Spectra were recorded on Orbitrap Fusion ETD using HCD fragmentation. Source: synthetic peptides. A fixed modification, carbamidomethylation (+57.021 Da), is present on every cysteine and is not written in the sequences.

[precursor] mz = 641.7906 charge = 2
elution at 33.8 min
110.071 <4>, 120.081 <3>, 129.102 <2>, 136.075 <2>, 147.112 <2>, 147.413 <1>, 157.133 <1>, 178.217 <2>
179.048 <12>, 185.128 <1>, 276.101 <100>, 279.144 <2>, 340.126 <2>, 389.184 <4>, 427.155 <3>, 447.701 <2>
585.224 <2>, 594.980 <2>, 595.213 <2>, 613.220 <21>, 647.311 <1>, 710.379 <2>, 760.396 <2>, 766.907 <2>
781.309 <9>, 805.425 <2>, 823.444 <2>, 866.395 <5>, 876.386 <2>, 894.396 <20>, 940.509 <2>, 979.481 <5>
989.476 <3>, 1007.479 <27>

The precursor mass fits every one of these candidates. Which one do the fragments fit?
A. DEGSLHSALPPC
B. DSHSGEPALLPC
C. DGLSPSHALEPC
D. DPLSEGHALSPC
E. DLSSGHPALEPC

It's B: DSHSGEPALLPC. b and y ions that find a matching peak: 3 for A, 10 for B, 3 for C, 3 for D and 3 for E.

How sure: very high
Annotation:
* 110.071 = H immonium
* 157.133 = int. AL-CO
* 179.048 = y1
* 185.128 = int. AL
* 276.101 = y2
* 340.126 = b3
* 389.184 = y3
* 427.155 = b4
* 447.701 = b9++
* 585.224 = a6
* 595.213 = b6-H2O
* 613.220 = b6
* 781.309 = b8
* 866.395 = a9
* 876.386 = b9-H2O
* 894.396 = b9
* 979.481 = a10
* 989.476 = b10-H2O
* 1007.479 = b10